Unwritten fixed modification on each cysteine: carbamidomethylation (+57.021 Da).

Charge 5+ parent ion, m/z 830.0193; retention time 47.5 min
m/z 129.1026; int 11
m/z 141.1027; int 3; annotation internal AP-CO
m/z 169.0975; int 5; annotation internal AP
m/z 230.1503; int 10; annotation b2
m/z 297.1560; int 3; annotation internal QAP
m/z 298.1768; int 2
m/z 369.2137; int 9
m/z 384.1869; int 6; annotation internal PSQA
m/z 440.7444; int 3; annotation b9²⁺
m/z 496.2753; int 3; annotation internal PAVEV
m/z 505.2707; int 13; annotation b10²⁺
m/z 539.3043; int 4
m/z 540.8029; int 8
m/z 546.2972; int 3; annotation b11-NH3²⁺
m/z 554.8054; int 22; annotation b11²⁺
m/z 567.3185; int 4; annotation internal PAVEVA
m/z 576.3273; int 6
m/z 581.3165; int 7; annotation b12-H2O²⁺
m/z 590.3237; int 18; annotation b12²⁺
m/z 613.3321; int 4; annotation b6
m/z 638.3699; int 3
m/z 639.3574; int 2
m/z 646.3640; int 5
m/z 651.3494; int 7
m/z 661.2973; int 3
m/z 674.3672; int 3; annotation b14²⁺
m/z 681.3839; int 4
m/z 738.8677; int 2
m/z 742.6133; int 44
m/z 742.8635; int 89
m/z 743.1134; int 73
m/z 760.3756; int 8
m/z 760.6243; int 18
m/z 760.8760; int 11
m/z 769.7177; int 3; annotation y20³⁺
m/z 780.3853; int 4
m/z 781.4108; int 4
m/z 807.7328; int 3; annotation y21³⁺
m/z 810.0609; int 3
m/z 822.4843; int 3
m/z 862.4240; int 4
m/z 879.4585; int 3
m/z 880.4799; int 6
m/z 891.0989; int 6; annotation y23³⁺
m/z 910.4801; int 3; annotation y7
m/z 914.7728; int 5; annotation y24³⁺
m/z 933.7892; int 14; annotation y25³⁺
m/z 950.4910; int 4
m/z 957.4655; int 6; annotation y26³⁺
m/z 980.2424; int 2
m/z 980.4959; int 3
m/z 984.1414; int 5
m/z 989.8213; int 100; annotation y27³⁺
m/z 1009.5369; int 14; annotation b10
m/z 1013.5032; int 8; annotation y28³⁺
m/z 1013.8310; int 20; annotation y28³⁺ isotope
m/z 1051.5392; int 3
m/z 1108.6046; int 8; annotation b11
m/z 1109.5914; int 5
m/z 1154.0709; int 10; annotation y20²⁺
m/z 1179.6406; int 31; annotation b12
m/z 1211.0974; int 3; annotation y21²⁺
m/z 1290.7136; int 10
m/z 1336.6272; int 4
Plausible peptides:
1. TKPSQAPAVEVAPAGASYNPSFEDHQTLLSAAHEVELQR | 90%
Chemical formula: C181H281N51O61
Theoretical neutral mass: 4145.0454 Da
From protein: Ribosome biogenesis protein NOP53 (NOP53, Q9NZM5)
Location: 230-268
Observed mass: 4145.060 Da

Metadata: Taxon: Homo sapiens. Ions fragmented via HCD.